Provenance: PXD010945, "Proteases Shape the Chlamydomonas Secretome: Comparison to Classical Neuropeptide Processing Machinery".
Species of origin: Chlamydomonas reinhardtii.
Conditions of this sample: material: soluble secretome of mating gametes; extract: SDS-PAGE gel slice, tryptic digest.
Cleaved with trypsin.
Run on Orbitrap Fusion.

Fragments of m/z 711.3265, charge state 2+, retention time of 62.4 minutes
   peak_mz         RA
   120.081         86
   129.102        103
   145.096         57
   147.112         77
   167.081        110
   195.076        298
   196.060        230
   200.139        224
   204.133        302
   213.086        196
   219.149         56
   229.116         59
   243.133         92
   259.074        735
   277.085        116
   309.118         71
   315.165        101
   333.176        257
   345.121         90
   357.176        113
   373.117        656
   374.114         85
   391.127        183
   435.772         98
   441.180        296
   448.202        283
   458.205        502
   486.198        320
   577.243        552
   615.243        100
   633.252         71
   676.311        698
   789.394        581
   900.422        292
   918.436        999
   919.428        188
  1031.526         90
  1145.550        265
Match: EM[+15.9949]NIEIVEDEGK (firm)
PTMs: oxidation on M2 | Formula: C58H96N14O25S | Precursor mass error: -0.5 ppm | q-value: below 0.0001 | Measured neutral mass: 1420.638 Da
Ions assigned:
y1-H2O: 129.102
y1: 147.112
y2: 204.133
b2-CH4SO: 213.086
int(VE): 229.116
int(IE): 243.133
b2-H2O: 259.074
b2: 277.085
y3-H2O: 315.165
y3: 333.176
int(NIE): 357.176
b3-H2O: 373.117
b3: 391.127
y4: 448.202
b4-H2O: 486.198
y5: 577.243
b5-H2O: 615.243
b5: 633.252
y6: 676.311
y7: 789.394
y8-H2O: 900.422
y8: 918.436
y9: 1031.526